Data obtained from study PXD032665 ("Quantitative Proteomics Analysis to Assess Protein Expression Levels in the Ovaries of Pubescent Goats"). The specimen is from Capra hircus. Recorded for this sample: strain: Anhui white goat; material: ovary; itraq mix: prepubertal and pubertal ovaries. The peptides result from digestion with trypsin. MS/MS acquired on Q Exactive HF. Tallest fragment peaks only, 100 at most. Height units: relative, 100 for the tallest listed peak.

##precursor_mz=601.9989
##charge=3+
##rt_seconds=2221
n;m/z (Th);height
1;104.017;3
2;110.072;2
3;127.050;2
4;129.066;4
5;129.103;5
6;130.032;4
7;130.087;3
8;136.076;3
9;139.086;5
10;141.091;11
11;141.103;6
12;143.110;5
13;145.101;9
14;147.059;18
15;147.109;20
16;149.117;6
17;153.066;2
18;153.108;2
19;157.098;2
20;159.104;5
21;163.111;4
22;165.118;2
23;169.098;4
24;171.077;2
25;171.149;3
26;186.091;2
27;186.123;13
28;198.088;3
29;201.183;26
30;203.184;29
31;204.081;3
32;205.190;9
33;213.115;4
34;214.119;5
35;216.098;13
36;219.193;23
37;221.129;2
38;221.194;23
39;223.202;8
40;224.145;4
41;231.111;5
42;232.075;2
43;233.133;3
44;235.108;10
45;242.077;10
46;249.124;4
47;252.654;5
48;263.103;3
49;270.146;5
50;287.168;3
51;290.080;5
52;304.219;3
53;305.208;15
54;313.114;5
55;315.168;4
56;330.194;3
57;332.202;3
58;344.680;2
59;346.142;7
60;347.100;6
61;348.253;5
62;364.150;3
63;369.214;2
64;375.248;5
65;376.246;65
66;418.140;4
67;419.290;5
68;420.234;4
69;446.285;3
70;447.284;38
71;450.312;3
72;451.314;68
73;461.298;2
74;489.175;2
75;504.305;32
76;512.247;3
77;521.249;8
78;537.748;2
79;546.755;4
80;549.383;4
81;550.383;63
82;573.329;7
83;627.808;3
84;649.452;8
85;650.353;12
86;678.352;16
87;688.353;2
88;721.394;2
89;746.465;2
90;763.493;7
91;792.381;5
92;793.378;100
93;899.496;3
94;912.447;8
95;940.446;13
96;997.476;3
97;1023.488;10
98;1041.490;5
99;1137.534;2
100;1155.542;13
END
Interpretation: [iTRAQ8plex]-AAGC[Propionamide]DFTNVVK[iTRAQ8plex] [probable, 90%]
Formula: C65[13C]14H130N20[15N]2O23S
Calculated monoisotopic mass: 1802.9810 Da
Neutral mass: 1802.975 Da
Order not fixed by the main ion series: none
Explained peaks:
451.314,y1
550.383,y2
649.452,y3
763.493,y4
376.246,b1
447.284,b2
504.305,b3
678.352,b4
793.378,b5
940.446,b6
1041.490,b7
1155.542,b8
746.465,y4-NH3
1023.488,b7-H2O
1137.534,b8-H2O
348.253,a1
419.290,a2
650.353,a4
912.447,a6
129.066,int AG
186.123,int NV-CO
198.088,int TN-H2O
204.081,int GC[Propionamide]-CO
214.119,int NV
216.098,int TN
232.075,int GC[Propionamide]
235.108,int DF-CO
263.103,int DF
290.080,int C[Propionamide]D
347.100,int GC[Propionamide]D
364.150,int DFT
305.208,whole tag